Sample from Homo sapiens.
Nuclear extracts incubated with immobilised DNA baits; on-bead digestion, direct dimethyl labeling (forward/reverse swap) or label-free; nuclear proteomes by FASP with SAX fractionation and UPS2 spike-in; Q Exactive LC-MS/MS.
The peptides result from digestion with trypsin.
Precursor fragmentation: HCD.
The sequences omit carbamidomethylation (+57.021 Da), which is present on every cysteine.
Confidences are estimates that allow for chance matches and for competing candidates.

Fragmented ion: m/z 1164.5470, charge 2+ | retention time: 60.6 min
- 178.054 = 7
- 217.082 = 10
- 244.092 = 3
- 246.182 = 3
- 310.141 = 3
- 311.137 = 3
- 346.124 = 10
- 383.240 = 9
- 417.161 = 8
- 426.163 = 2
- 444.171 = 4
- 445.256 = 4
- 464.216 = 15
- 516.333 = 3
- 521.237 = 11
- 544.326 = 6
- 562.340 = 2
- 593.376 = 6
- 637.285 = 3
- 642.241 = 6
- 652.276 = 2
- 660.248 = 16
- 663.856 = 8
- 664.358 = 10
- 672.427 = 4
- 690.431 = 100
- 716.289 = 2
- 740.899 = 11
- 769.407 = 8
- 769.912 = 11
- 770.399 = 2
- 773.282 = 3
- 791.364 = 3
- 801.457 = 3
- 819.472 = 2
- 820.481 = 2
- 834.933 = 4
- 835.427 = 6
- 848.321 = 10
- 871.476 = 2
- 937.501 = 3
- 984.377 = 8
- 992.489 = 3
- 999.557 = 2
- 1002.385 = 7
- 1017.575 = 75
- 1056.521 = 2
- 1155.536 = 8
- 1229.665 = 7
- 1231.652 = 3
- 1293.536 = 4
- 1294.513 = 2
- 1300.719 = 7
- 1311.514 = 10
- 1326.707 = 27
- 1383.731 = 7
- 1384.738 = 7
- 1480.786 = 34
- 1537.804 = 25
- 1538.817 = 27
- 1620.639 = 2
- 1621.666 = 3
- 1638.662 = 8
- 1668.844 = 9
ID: SEEAQDMGPGPPDPTEPPLHVK
Reliability: 0.99
PTMs: none
Molecular formula: C100H154N26O36S
Error: +2.3 ppm
Intensity explained: 88%
Taxon: Homo sapiens
Observed mass: 2327.079 Da
Residues the ladder does not order: S1-E2, Q5-D6, P12-D13, P14-T15, P18-L19, V21-K22
Annotation: 217.082 -> b2, 244.092 -> internal QD, 246.182 -> y2, 310.141 -> internal PPD, 346.124 -> b3, 383.240 -> y3, 417.161 -> b4, 444.171 -> internal EAQD, 445.256 -> internal PPLH, 464.216 -> internal PGPPD, 544.326 -> internal PPLHV, 593.376 -> y5, 637.285 -> internal PPDPTE, 642.241 -> b6-H2O, 660.248 -> b6, 663.856 -> y12 2+, 664.358 -> y12 2+ iso1, 690.431 -> y6, 740.899 -> y14 2+, 769.407 -> y15 2+, 769.912 -> y15 2+ iso1, 773.282 -> b7-H2O, 801.457 -> y7-H2O, 819.472 -> y7, 820.481 -> y7 iso1, 834.933 -> y16 2+, 848.321 -> b8, 984.377 -> b10-H2O, 999.557 -> y9-H2O, 1002.385 -> b10, 1017.575 -> y9, 1056.521 -> y20 2+, 1155.536 -> precursor-H2O 2+, 1229.665 -> y11, 1311.514 -> b13, 1326.707 -> y12, 1383.731 -> y13, 1384.738 -> y13 iso1, 1480.786 -> y14, 1537.804 -> y15, 1538.817 -> y15 iso1, 1620.639 -> b16-H2O, 1638.662 -> b16, 1668.844 -> y16